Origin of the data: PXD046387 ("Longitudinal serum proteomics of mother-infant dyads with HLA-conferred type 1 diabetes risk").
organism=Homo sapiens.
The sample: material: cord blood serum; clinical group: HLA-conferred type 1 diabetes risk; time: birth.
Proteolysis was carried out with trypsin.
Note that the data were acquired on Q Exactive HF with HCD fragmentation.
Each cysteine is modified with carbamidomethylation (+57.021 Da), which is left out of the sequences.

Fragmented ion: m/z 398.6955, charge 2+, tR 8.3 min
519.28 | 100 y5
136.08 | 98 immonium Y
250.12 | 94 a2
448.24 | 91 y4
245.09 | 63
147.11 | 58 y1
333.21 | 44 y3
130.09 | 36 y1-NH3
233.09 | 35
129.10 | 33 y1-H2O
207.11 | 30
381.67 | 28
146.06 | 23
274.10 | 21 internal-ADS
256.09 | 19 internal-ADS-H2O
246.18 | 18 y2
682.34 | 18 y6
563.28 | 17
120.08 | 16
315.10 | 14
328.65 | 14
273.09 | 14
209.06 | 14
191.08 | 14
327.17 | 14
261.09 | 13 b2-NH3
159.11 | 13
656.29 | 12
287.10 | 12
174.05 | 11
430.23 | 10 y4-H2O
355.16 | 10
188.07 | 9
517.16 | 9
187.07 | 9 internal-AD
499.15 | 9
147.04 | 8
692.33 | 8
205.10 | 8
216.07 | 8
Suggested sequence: NYADSVK
ID confidence: very high, 99%
Formula: C34H53N9O13; Precursor error: +0.2 ppm; Matched intensity: 62%; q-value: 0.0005; Protein's organism: Homo sapiens; Neutral mass: 795.376 Da; Order taken from the database: none